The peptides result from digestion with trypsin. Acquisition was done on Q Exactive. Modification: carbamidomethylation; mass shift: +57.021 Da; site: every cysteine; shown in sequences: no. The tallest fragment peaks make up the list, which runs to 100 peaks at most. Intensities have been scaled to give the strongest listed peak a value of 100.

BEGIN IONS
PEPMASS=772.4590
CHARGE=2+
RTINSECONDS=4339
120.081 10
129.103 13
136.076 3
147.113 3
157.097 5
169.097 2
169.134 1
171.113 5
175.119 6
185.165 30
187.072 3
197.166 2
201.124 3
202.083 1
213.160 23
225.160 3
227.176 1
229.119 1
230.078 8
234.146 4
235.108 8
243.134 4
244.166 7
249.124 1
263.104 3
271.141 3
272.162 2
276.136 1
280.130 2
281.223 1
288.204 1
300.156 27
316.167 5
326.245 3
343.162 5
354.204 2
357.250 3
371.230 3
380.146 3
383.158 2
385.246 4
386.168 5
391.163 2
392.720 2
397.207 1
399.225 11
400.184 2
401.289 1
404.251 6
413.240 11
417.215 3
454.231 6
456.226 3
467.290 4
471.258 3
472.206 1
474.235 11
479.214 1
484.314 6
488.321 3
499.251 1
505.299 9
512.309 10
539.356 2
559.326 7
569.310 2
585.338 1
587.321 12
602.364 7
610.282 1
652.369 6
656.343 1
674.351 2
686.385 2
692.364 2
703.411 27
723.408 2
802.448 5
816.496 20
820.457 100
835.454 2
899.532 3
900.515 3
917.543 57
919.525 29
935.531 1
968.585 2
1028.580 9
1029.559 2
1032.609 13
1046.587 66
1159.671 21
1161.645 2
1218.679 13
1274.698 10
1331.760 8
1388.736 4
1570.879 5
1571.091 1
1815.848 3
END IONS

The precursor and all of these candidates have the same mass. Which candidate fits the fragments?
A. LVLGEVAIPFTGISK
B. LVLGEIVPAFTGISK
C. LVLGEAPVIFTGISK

LVLGEIVPAFTGISK (B). b and y ions with a match: 12 for A, 15 for B and 12 for C.

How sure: high, 99%
Identified fragments:
m/z 120.081: imm. F
m/z 129.103: y1-H2O
m/z 147.113: y1
m/z 185.165: a2
m/z 213.160: b2
m/z 234.146: y2
m/z 272.162: int TGI
m/z 300.156: int LGE
m/z 316.167: int PAF
m/z 326.245: b3
m/z 399.225: int VLGE
m/z 404.251: y4
m/z 413.240: int LGEI
m/z 417.215: int PAFT
m/z 474.235: int PAFTG
m/z 484.314: a5
m/z 505.299: y5
m/z 512.309: b5
m/z 587.321: int PAFTGI
m/z 652.369: y6
m/z 723.408: y7
m/z 802.448: y8-H2O
m/z 820.457: y8
m/z 919.525: y9
m/z 1032.609: y10
m/z 1161.645: y11
m/z 1218.679: y12
m/z 1331.760: y13
Probably co-isolated: GVNDLETLTNSLLR, 2+, precursor 772.92. Ions: b2 157.097, y1 175.119, b3 271.141, y2 288.204, b4 386.168, y3 401.289, y4 488.321, b5 499.251, y5 602.364, y6 703.411, y7 816.496, y8 917.543, y9 1046.587, y10 1159.671, y11 1274.698, y12 1388.736